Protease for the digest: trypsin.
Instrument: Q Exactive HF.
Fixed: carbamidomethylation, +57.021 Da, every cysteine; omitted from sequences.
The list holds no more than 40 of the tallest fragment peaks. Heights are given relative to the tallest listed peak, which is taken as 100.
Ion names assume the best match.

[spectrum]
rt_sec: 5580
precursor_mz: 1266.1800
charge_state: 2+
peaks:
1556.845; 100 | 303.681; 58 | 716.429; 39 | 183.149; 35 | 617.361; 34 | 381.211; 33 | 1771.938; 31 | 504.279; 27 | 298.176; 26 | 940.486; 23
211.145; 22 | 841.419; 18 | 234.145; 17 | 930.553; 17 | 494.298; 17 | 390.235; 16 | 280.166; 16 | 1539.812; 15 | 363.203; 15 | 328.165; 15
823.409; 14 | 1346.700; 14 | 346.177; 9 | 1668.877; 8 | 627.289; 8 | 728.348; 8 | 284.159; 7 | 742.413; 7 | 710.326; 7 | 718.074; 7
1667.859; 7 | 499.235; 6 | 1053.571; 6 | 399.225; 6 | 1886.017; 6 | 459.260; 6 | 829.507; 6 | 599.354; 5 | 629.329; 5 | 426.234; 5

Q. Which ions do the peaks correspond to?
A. 234.145 = y2 +SK | 390.235 = y4 +GV | 504.279 = y5 +N | 617.361 = y6 +I | 716.429 = y7 +V | 829.507 = y8 +I | 930.553 = y9 +T | 1346.700 = y12 +CQQ | 1556.845 = y14 +PI | 1771.938 = y16 +SQ | 346.177 = b3 +FTP | 459.260 = b4 +I | 599.354 = y6-H2O | 1539.812 = y14-NH3 | 328.165 = b3-H2O | 629.329 = b6-H2O | 742.413 = b7-H2O | 183.149 = int PI-CO | 211.145 = int PI | 280.166 = int PIS-H2O | 298.176 = int PIS | 399.225 = int TPIS | 426.234 = int ISQP | 499.235 = int QPIC | 627.289 = int PICQQ

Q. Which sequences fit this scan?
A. FTPISTISQPICQQTIVINGVSK, firm, 99%

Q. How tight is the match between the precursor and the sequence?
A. -0.4 ppm, based on a calculated m/z of 1266.1805.

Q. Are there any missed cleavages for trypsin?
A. None were missed.

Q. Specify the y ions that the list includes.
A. y2, y4, y5, y6, y7, y8, y9, y12, y14 and y16.

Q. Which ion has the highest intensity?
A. The signal at m/z 1556.845 is annotated y14: the last 14 residues (PICQQTIVINGVSK), charge 1+.